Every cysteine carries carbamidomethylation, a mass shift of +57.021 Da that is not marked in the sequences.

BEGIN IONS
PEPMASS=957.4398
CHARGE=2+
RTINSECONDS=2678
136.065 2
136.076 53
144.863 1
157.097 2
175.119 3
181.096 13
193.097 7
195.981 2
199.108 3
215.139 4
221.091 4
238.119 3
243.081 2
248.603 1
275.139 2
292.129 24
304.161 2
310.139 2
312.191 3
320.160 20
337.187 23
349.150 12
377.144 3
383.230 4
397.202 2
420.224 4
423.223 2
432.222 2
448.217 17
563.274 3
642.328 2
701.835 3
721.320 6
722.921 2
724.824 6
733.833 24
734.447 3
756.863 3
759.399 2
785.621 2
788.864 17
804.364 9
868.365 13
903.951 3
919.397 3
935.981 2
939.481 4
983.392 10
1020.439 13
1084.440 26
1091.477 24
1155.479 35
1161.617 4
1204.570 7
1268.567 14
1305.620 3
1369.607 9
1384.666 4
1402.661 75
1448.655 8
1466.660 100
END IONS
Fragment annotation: y1 +R at 175.119; y2 +E at 304.161; y3 +Q at 432.222; y7 at 868.365; y8 +D at 983.392; y9 +T at 1084.440; y10 +A at 1155.479; y11 +L at 1268.567; y12 +T at 1369.607; y13 +P at 1466.660; y13++ at 733.833; b2 +VG at 157.097; b3 +Y at 320.160; b4 +Q at 448.217; b7 +PTL at 759.399; y7-CH4SO at 804.364; y8-CH4SO at 919.397; y9-CH4SO at 1020.439; y10-CH4SO at 1091.477; y13-CH4SO at 1402.661; y13-H2O at 1448.655; y13-CH4SO++ at 701.835; y13-H2O++ at 724.824; y14-H2O++ at 788.864; a4 at 420.224; internal PT-H2O at 181.096; internal GY-CO at 193.097; internal PT at 199.108; internal TL at 215.139; internal GY at 221.091; internal YQ at 292.129; internal PTL at 312.191; internal GYQ at 349.150; internal PTLA at 383.230; Y immonium at 136.076
Suggested sequence: VGYQPTLATDM[Oxidation]GTMQER - probable; or VGYQPTLATDMGTM[Oxidation]QER - outside chance
Too few site-determining ions to place the modification firmly.
Mods: oxidation on M11
Formula: C79H128N22O29S2
Theoretical neutral mass: 1912.8659 Da
From protein: ATP synthase F(1) complex subunit beta, mitochondrial (ATP5F1B, P06576)
Location: 329-345
Protein's organism: Homo sapiens
Order not fixed by the main ion series: V1-G2, M11-M14

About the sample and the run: Sample species: Homo sapiens. Lysis, acetone precipitation, two-step trypsin digestion; some samples high-pH fractionated; nano-LC (100 cm column, 3 h gradient) on Orbitrap, data-dependent HCD; MaxQuant SILAC (13C6 Arg/Lys) quantification. Sample conditions: strain: HCA2-hTert; material: primary fibroblasts; genotype: wild type; treatment: heavy SILAC labeling (13C6 Arg, 13C6 Lys); time: 4 days of labeling; medium: SILAC MEM with 15% dialyzed FBS; setting: confluent quiescent culture; fraction: 4. Fragmentation mode: HCD.